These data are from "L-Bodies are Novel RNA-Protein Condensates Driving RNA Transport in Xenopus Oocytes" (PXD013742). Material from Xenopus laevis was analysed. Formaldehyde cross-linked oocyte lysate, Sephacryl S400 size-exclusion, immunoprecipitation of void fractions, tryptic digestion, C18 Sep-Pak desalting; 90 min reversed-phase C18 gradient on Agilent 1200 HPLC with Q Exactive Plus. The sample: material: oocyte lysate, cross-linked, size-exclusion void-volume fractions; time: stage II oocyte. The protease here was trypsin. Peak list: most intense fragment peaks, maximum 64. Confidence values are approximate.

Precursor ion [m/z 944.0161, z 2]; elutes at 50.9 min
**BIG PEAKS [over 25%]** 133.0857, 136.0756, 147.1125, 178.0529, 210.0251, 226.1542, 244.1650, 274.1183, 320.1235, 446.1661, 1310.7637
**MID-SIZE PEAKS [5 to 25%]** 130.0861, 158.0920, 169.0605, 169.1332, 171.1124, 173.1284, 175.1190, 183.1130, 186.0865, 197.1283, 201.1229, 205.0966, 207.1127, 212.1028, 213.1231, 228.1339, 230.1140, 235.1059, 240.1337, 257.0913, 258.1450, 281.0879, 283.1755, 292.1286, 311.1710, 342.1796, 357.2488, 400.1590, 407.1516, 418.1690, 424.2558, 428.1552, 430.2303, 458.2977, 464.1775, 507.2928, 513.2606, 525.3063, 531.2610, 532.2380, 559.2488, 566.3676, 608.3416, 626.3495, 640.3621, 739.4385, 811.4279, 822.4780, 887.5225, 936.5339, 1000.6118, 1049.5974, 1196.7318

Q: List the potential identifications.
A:
* GSFGDIGGPVITTQVTIPK 0.99

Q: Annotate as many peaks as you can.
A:
130.0861  y1-NH3
147.1125  y1
212.1028  int GGP
226.1542  y2-H2O
228.1339  int IGG
244.1650  y2
274.1183  b3-H2O
292.1286  b3
311.1710  int GGPV
320.1235  int FGD
357.2488  y3
430.2303  int TTQV
446.1661  b5-H2O
458.2977  y4
464.1775  b5
559.2488  b6-H2O
640.3621  int PVITTQ
887.5225  y8
1000.6118  y9
1196.7318  y11
1310.7637  y13